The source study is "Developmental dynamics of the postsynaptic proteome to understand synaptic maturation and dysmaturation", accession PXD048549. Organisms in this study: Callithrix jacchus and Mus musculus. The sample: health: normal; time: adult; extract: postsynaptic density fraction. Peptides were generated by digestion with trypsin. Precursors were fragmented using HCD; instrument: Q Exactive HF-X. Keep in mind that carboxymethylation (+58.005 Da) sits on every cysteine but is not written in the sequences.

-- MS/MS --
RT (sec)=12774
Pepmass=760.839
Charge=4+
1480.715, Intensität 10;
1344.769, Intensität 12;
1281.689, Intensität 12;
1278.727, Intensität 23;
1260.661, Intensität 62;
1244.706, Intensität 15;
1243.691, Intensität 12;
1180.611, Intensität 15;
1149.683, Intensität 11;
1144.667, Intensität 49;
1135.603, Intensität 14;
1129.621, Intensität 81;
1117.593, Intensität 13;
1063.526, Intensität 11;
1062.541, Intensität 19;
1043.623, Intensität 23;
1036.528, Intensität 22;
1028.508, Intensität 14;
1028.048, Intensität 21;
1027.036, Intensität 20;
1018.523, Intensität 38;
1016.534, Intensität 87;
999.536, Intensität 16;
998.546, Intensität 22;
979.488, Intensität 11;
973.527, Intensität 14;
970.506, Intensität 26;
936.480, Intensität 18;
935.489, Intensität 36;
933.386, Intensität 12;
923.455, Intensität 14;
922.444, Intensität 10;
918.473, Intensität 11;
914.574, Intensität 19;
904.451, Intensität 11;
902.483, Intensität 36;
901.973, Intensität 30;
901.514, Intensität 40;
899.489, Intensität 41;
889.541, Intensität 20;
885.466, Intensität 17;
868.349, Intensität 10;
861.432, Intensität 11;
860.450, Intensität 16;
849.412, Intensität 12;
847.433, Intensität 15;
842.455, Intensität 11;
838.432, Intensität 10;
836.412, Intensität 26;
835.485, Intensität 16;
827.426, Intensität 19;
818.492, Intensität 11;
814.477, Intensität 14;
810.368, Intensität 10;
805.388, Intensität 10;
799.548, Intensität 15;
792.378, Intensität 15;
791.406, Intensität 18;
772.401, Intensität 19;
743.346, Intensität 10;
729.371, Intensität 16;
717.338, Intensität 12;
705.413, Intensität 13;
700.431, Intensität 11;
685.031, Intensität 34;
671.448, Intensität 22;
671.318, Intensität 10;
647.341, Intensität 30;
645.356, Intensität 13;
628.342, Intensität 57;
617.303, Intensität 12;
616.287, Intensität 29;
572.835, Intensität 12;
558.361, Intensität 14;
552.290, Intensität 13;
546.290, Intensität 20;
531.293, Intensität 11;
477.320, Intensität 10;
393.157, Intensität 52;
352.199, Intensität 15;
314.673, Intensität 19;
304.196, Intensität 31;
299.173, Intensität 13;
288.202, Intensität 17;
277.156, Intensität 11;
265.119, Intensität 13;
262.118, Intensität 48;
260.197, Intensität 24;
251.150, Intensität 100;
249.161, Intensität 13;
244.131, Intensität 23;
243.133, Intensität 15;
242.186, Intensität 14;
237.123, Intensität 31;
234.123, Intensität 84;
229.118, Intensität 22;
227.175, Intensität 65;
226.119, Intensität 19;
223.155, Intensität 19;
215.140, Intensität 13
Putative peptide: IHTYSSPTFCDHCGSLLYGLIHQGM[Oxidation]K (fairly confident)
Modifications: oxidation on M25 | Calculated mass: 3039.3565 Da | Share of listed intensity explained: 12% | Measured neutral mass: 3039.327 Da
Peak identities: a2 (223.155), b2 (251.150), b3 (352.199), y5-64 (552.290), y5 (616.287), b6-18 (671.318), y6 (729.371), y8-64 (835.485), y7 (842.455), b16^2 (933.386), y9-64 (998.546), y9 (1062.541)
Looks chimeric with: NFMLDSNGELLIR/2 at m/z 761.39, with b2 (262.118), y2 (288.202), b3 (393.157), y6 (700.431), y7 (814.477), y8 (901.514), y9 (1016.534), y10 (1129.621), y11 (1260.661)